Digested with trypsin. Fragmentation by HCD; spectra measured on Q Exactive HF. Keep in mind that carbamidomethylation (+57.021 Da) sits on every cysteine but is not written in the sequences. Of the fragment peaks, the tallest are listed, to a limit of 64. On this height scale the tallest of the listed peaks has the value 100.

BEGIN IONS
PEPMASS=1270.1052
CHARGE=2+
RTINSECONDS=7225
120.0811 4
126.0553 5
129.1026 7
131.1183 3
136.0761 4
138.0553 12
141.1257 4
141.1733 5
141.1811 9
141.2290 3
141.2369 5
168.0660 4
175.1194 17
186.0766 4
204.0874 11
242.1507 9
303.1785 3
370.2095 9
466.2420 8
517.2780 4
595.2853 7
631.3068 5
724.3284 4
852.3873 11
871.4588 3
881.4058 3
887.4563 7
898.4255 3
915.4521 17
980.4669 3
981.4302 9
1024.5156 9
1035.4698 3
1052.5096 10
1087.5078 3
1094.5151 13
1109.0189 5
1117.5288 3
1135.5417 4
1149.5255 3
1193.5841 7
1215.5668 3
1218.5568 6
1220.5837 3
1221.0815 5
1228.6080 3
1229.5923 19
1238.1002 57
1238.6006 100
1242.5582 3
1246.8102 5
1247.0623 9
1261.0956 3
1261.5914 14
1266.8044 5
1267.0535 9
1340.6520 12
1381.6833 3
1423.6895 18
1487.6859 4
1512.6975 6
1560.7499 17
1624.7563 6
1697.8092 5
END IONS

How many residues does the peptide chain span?
The peptide has 19 residues.

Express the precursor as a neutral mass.
Using (m/z − 1.00728) × 2, the mass is 2538.196 Da.

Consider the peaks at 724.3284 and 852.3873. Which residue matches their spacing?
The observed gap, 128.0589, agrees with the residue mass of glutamine (Q), 128.0586.

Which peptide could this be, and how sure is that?
LQQFFNHHM[+15.9949]FVLEQEEYQR
Est. probability: 99%

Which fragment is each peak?
120.0811 (F immonium) | 136.0761 (Y immonium) | 175.1194 (y1) | 242.1507 (b2) | 303.1785 (y2) | 370.2095 (b3) | 466.2420 (y3) | 517.2780 (b4) | 595.2853 (y4) | 724.3284 (y5) | 852.3873 (y6) | 881.4058 (y13(2+)) | 887.4563 (a7) | 898.4255 (b7-NH3) | 915.4521 (b7) | 981.4302 (y7) | 1024.5156 (a8) | 1052.5096 (b8) | 1094.5151 (y8) | 1117.5288 (y17-CH4SO(2+)) | 1135.5417 (b9-CH4SO) | 1149.5255 (y17(2+)) | 1193.5841 (y9) | 1238.1002 (precursor-CH4SO(2+)) | 1238.6006 (precursor-CH4SO(2+) M+1) | 1261.0956 (precursor-H2O(2+)) | 1261.5914 (precursor-NH3(2+)) | 1340.6520 (y10) | 1381.6833 (b11-CH4SO) | 1423.6895 (y11-CH4SO) | 1487.6859 (y11) | 1560.7499 (y12-CH4SO) | 1624.7563 (y12) | 1697.8092 (y13-CH4SO)

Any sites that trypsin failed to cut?
None.

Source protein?
Myosin heavy chain, muscle (A0A8R2LX85), residues 485 to 503; number of other genes with the same peptide: 13.

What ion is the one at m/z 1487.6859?
The signal at m/z 1487.6859 is annotated y11: the last 11 residues (MFVLEQEEYQR), charge 1+.

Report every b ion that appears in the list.
b2, b3, b4, b7 and b8.